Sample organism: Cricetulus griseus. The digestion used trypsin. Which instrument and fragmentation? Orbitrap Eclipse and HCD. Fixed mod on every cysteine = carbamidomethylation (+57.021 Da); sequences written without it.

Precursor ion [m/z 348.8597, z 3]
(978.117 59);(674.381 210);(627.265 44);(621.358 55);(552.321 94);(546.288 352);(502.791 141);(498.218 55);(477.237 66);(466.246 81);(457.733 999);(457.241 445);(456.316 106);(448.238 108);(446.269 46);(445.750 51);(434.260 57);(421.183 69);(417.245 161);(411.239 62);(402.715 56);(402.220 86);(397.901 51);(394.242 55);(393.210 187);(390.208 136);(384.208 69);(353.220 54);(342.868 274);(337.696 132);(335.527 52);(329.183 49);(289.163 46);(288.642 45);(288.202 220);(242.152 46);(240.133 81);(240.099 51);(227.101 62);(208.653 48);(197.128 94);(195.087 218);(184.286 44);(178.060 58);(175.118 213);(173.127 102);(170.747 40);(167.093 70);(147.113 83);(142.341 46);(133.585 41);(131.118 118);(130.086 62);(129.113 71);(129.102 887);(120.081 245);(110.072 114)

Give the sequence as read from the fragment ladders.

The precursor sits at m/z 348.8597 with charge 3+, so the neutral mass is 1043.557 Da.

y fragments, read from the C-terminus, starting with one water and one proton (19.018):
y1 175.118: +156.100 = R
y2 288.202: +113.084 = L/I
y3 417.245: +129.043 = E
y4 546.288: +129.043 = E
y5 674.381: +128.093 = K
MH+ - last y ion: 370.18 = a gap that this step does not resolve

Putting the steps together: <370.18>KEELR. This is not a full sequence. L stands for leucine or isoleucine, which have the same mass.

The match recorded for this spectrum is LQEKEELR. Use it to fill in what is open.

370.18 Da is LQE, whose residues add up to 370.185.
Calculated mass 1043.561 Da; observed 1043.557 Da.

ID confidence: firm
Peak assignments:
  129.113 imm. R
  175.118 y1
  242.152 b2
  288.202 y2
  329.183 y5-NH3++
  337.696 y5++
  393.210 y6-H2O++
  402.220 y6++
  417.245 y3
  457.241 y7-H2O++
  457.733 y7-NH3++
  466.246 y7++
  546.288 y4
  674.381 y5